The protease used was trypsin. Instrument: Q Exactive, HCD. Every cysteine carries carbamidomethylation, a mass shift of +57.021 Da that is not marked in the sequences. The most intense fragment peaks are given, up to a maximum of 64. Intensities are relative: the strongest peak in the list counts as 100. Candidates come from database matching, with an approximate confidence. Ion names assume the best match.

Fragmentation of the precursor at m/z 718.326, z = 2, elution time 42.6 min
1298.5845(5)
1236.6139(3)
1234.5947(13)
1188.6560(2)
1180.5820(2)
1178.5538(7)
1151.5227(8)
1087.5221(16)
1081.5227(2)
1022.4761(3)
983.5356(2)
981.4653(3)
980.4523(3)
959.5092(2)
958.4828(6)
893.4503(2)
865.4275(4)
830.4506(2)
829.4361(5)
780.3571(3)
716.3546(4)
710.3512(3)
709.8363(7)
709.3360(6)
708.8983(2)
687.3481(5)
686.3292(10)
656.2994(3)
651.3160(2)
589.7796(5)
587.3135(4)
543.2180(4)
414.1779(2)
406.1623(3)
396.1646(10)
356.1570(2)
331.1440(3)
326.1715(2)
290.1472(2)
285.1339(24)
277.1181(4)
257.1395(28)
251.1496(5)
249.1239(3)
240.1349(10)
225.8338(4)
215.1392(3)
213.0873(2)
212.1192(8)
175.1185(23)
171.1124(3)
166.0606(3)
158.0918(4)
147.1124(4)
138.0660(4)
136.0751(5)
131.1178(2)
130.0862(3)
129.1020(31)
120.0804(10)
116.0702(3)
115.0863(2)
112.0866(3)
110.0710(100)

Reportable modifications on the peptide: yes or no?
Yes, namely oxidation on M9.

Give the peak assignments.
175.12 = y1+ +R | 290.15 = y2+ +D | 651.32 = y5+ +TIM(+15.99) | 780.36 = y6+ +E | 893.45 = y7+ +L | 1022.48 = y8+ +E | 1151.52 = y9+ +E | 1298.58 = y10+ +F | 285.13 = b2+ +HF | 414.18 = b3+ +E | 543.22 = b4+ +E | 656.30 = b5+ +L | 158.09 = y1-NH3+ | 587.31 = y5-CH4SO+ | 716.35 = y6-CH4SO+ | 829.44 = y7-CH4SO+ | 958.48 = y8-CH4SO+ | 1087.52 = y9-CH4SO+ | 1234.59 = y10-CH4SO+ | 396.16 = b3-H2O+ | 981.47 = b8-H2O+ | 257.14 = a2+ | 686.33 = parent-CH4SO++ | 709.34 = parent-H2O++ | 215.14 = internal TI | 249.12 = internal FE-CO | 277.12 = internal FE | 406.16 = internal FEE | 110.07 = imm(H) | 112.09 = imm(R-NH3) | 120.08 = imm(F) | 709.84 = parent-H2O++ isotope

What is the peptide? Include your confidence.
- HFEELETIM(+15.99)DR, 99%

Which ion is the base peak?
At m/z 110.0710 the ion is imm(H), which denotes the immonium ion of histidine.

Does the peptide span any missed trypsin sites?
None were missed.

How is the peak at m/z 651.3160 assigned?
m/z 651.3160 is labelled y5+, which refers to the last 5 residues (TIMDR), charge 1+.